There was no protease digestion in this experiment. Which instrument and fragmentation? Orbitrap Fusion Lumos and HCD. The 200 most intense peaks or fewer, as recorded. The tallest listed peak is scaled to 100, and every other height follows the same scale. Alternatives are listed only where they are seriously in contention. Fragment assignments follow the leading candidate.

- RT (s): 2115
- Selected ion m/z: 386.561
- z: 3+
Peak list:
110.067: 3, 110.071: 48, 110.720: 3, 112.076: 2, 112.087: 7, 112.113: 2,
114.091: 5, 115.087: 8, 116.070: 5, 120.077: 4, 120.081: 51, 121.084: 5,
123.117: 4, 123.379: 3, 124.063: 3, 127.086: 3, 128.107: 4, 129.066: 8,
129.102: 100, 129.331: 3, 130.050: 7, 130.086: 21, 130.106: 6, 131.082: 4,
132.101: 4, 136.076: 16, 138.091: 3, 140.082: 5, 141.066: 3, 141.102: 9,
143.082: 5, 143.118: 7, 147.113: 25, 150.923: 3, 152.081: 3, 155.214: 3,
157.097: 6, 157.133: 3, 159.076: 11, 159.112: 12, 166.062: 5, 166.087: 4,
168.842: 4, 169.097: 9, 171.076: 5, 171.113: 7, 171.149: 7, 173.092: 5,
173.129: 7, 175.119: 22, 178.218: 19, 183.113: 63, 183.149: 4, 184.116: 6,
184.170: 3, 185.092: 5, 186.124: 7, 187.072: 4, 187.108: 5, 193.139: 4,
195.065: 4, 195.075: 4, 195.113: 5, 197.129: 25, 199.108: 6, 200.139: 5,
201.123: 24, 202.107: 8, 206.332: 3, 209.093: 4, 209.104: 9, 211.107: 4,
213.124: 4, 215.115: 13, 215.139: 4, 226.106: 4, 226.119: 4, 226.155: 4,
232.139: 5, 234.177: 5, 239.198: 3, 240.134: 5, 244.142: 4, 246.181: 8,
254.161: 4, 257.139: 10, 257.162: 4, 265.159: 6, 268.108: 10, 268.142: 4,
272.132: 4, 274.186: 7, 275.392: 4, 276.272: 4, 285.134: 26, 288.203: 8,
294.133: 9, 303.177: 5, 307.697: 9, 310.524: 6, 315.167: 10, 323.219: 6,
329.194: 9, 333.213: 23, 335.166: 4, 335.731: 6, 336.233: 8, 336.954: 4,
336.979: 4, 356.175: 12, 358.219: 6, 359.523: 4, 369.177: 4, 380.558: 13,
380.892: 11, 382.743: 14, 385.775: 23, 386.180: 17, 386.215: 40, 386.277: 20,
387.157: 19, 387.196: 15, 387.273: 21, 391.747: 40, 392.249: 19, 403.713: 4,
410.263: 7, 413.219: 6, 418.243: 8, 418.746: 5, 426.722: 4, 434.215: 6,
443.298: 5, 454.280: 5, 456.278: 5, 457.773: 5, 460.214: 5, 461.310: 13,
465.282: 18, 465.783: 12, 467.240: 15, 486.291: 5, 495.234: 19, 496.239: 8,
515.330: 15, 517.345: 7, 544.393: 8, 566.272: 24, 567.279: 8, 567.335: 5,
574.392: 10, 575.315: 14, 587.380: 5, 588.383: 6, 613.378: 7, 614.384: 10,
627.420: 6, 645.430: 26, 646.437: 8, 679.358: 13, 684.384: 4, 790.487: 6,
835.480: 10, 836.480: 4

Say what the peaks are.
Imm-H (110.071), Imm-F (120.081), Imm-F iso1 (121.084), y1-H2O+ (129.102), y1-NH3+ (130.086), y1+ (147.113), a2+ (201.123), b2-H2O+ (211.107), y2+ (246.181), y8+++ (310.524), y6++ (323.219), y3+ (333.213), parent-H2O+++ (380.558), parent-H2O+++ iso1 (380.892), y7-H2O++ (382.743), y7++ (391.747), y7++ iso1 (392.249), y4-H2O+ (443.298), y8-H2O++ (456.278), y4+ (461.310), y8++ (465.282), y8++ iso1 (465.783), b4-H2O+ (495.234), b4-H2O+ iso1 (496.239), b5-H2O+ (566.272), b5-H2O+ iso1 (567.279), y5+ (574.392), y6-H2O+ (627.420), y6+ (645.430), y6+ iso1 (646.437), b6-H2O+ (679.358)

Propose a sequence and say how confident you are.
1. EVFHAIKSVK | 0.99